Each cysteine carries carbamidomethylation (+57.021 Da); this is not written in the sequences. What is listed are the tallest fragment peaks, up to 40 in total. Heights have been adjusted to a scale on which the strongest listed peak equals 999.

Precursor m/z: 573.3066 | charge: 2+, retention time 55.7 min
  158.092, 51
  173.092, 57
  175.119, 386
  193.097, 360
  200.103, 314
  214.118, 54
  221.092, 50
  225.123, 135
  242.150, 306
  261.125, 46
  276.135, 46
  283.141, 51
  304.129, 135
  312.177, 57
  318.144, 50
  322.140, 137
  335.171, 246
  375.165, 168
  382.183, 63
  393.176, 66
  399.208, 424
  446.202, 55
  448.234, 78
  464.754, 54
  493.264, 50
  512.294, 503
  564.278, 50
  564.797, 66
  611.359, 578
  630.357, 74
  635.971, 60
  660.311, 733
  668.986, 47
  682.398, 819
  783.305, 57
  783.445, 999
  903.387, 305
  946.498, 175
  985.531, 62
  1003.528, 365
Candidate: AAGYTAVISHR
Confidence: 0.99
Modifications: none | Calculated mass: 1144.5989 Da | Error: -0.2 ppm | Explained intensity: 67% | Bonds covered: 9 of 10 | Protein match: Enolase (eno, Q9HXZ5) | Order not fixed by the main ion series: none
Identified fragments:
  158.092, 51 = y1-NH3
  173.092, 57 = int(TA)
  175.119, 386 = y1
  193.097, 360 = int(GY-CO)
  200.103, 314 = b3
  214.118, 54 = unassigned
  221.092, 50 = int(GY)
  225.123, 135 = unassigned
  242.150, 306 = unassigned
  261.125, 46 = unassigned
  276.135, 46 = unassigned
  283.141, 51 = unassigned
  304.129, 135 = int(GYT-H2O)
  312.177, 57 = y2
  318.144, 50 = unassigned
  322.140, 137 = int(GYT)
  335.171, 246 = unassigned
  375.165, 168 = unassigned
  382.183, 63 = y3-NH3
  393.176, 66 = int(AGYT)
  399.208, 424 = y3
  446.202, 55 = b5-H2O
  448.234, 78 = unassigned
  464.754, 54 = y8-H2O^2+
  493.264, 50 = y9-H2O^2+
  512.294, 503 = y4
  564.278, 50 = unassigned
  564.797, 66 = precursor-NH3^2+
  611.359, 578 = y5
  630.357, 74 = unassigned
  635.971, 60 = unassigned
  660.311, 733 = unassigned
  668.986, 47 = unassigned
  682.398, 819 = y6
  783.305, 57 = unassigned
  783.445, 999 = y7
  903.387, 305 = unassigned
  946.498, 175 = unassigned
  985.531, 62 = unassigned
  1003.528, 365 = y9

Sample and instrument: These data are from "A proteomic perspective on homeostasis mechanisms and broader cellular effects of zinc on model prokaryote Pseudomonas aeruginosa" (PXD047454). Sample species: Pseudomonas aeruginosa PAO1. Protein digestion was performed with trypsin. Measured on Q Exactive.